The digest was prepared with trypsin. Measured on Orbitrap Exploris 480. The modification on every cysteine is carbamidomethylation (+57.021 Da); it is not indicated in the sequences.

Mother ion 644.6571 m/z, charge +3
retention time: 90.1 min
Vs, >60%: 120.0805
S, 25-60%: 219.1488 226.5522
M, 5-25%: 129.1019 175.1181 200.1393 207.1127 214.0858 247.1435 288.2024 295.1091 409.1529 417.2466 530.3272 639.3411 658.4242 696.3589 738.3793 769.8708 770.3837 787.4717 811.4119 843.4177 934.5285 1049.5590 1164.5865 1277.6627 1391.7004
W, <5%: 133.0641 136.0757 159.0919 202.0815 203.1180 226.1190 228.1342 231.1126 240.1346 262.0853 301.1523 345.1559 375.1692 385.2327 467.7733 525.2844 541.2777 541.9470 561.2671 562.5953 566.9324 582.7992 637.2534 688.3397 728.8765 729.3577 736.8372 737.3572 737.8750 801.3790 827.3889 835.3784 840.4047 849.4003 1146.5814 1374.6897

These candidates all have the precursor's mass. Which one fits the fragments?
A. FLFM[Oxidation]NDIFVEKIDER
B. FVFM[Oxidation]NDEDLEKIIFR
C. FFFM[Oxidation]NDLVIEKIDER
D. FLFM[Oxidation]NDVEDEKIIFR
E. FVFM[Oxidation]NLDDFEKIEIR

Choice E, FVFM[Oxidation]NLDDFEKIEIR.

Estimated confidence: 0.99
Assignments: imm(F) = 120.0805 | y1 = 175.1181 | int. NL-CO = 200.1393 | a2 = 219.1488 | int. NL = 228.1342 | b2 = 247.1435 | int. M[Oxidation]N = 262.0853 | y2 = 288.2024 | int. FM[Oxidation] = 295.1091 | int. M[Oxidation]NL = 375.1692 | y6-H2O++ = 385.2327 | int. FM[Oxidation]N = 409.1529 | y3 = 417.2466 | y7++ = 467.7733 | y8++ = 525.2844 | y4 = 530.3272 | y9++ = 582.7992 | y10++ = 639.3411 | y5 = 658.4242 | y11++ = 696.3589 | y12-CH4SO++ = 737.8750 | y12-CH4SO++ 13C = 738.3793 | y12++ = 769.8708 | y6 = 787.4717 | y13-CH4SO++ = 811.4119 | y13++ = 843.4177 | y7 = 934.5285 | y8 = 1049.5590 | y9-H2O = 1146.5814 | y9 = 1164.5865 | y10 = 1277.6627 | y11-NH3 = 1374.6897 | y11 = 1391.7004